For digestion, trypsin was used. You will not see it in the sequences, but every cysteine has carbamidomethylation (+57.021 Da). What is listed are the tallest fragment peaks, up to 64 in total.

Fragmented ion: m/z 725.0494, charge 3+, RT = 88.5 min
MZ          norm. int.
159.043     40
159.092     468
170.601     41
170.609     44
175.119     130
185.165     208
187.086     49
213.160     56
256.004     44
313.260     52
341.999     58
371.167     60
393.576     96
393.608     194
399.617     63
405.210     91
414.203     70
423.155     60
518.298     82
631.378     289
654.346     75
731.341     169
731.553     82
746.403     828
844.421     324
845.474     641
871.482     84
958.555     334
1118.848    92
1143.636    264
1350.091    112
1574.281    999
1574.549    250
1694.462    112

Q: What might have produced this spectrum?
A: IVEM[Oxidation]NQLWGQLVDLITER
Conf.: confident, 99%

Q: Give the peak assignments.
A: 159.092 [imm W] | 175.119 [y1] | 185.165 [a2] | 213.160 [b2] | 405.210 [y3] | 518.298 [y4] | 631.378 [y5] | 731.341 [b6] | 746.403 [y6] | 844.421 [b7] | 845.474 [y7] | 958.555 [y8] | 1143.636 [y10]

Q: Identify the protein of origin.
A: Spectrin beta chain (A0A3Q0KNV9), residues 723 to 740.

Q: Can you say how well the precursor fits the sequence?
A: With a calculated m/z of 725.0489, the error comes to +0.7 ppm.